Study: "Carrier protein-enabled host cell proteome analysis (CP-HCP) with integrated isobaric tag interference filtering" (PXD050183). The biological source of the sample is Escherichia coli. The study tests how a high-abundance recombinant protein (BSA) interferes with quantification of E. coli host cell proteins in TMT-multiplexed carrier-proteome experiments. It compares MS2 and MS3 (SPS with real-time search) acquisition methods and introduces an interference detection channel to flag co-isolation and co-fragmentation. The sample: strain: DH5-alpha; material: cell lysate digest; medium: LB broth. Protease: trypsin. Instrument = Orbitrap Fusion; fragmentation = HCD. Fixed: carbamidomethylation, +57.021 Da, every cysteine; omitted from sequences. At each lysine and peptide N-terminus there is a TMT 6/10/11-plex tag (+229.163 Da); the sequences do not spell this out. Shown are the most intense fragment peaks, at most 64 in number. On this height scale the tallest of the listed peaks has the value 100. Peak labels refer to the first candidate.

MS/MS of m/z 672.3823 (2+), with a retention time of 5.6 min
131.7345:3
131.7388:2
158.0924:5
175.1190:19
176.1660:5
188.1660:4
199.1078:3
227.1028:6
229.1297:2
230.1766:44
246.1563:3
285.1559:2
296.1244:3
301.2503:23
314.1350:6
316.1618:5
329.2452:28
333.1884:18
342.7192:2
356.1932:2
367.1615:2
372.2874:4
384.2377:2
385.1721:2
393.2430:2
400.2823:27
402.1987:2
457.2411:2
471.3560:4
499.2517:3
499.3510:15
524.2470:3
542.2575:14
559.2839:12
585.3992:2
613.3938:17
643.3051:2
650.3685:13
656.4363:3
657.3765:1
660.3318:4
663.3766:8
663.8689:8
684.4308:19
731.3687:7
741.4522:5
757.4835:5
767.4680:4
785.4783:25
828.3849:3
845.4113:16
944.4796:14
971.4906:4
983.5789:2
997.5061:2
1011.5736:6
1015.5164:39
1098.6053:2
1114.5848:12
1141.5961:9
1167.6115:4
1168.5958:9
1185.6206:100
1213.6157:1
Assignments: 175.1190 -> y1 +R; 246.1563 -> y2 +A; 333.1884 -> y3 +S; 559.2839 -> y5 +PE; 660.3318 -> y6 +T; 731.3687 -> y7 +A; 845.4113 -> y8 +N; 944.4796 -> y9 +V; 1015.5164 -> y10 +A; 613.3938 -> b4; 684.4308 -> b5 +A; 785.4783 -> b6 +T; 1011.5736 -> b8 +PE; 1098.6053 -> b9 +S; 158.0924 -> y1-NH3; 229.1297 -> y2-NH3; 316.1618 -> y3-NH3; 542.2575 -> y5-NH3; 643.3051 -> y6-NH3; 828.3849 -> y8-NH3; 997.5061 -> y10-H2O; 767.4680 -> b6-H2O; 983.5789 -> a8; 663.3766 -> precursor-H2O^2; 663.8689 -> precursor-NH3^2; 199.1078 -> internal TP; 227.1028 -> internal PE; 285.1559 -> internal AVN; 296.1244 -> internal PES-H2O; 314.1350 -> internal PES; 356.1932 -> internal AVNA; 385.1721 -> internal PESA
ID: VAVNATPESAR, 0.99
Modified residues: only the fixed ones
Monoisotopic mass: 1342.7408 Da
Matched intensity: 45%
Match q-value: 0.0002
Protein match: Deoxyribose-phosphate aldolase (deoC, Q8XB36)
Protein positions: 173-183
Observed mass: 1342.750 Da